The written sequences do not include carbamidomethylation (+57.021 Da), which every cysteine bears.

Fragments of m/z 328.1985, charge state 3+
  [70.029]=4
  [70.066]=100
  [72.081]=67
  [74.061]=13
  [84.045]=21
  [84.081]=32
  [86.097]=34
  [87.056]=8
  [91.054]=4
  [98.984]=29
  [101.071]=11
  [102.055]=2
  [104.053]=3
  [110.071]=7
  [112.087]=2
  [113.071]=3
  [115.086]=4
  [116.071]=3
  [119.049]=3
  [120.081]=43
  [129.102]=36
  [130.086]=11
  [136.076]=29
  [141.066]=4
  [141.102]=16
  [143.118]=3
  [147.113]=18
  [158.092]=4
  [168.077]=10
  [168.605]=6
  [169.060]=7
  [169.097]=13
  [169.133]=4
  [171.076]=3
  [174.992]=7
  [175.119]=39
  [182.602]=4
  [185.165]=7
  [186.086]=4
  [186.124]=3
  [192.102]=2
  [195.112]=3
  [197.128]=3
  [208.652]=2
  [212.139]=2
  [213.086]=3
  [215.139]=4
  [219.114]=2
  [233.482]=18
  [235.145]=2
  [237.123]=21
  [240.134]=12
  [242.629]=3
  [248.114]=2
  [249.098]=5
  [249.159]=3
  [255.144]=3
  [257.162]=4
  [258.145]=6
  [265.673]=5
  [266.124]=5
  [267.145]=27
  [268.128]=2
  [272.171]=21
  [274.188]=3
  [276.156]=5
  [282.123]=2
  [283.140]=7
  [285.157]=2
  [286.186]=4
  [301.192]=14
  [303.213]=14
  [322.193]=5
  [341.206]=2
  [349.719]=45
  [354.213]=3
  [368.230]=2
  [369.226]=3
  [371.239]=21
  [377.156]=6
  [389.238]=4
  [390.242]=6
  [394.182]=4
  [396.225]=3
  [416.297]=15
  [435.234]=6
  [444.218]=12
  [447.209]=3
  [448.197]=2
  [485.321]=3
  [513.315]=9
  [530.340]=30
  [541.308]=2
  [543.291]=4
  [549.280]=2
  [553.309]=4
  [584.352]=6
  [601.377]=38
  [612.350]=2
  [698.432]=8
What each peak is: 70.066 (Imm-P) | 72.081 (Imm-V) | 84.045 (Imm-Q-NH3) | 84.081 (Imm-K-NH3) | 86.097 (Imm-L/I) | 87.056 (Imm-N) | 101.071 (a1) | 112.087 (Imm-R-NH3) | 141.102 (int PA-CO) | 158.092 (a2) | 168.077 (b2-H2O) | 169.060 (b2-NH3) | 169.097 (int PA) | 169.133 (int VP-CO) | 175.119 (y1) | 186.086 (b2) | 197.128 (int VP) | 208.652 (y3(2+)) | 233.482 (y6(3+)) | 257.162 (a3) | 265.673 (y4(2+)) | 267.145 (b3-H2O) | 268.128 (b3-NH3) | 283.140 (int PAN) | 285.157 (b3) | 286.186 (y2-NH3) | 301.192 (y5(2+)) | 303.213 (y2) | 322.193 (parent-H2O(3+)) | 341.206 (y6-NH3(2+)) | 349.719 (y6(2+)) | 396.225 (b8-NH3(2+)) | 416.297 (y3) | 435.234 (b5-H2O) | 513.315 (y4-NH3) | 530.340 (y4) | 549.280 (b6-H2O) | 584.352 (y5-NH3) | 601.377 (y5) | 698.432 (y6)
Best candidate: QGVPANLKR
Assignment confidence: secure, 99%
Modifications: none
Calculated mass: 981.5720 Da
Explained intensity: 60%
Protein match: CD109 (MEDL_2887, A0A8S3PUP2)
Precursor neutral mass: 981.574 Da
Residues the ladder does not order: Q1-G2

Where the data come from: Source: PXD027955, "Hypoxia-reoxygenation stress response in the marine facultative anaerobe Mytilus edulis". Sample organism: Mytilus edulis. Experimental condition: material: digestive gland mitochondria; extract: phosphoprotein enrichment; treatment: hypoxia-reoxygenation (10 min anoxia, 15 min reoxygenation). Protein cleavage by trypsin. Acquired on Q Exactive.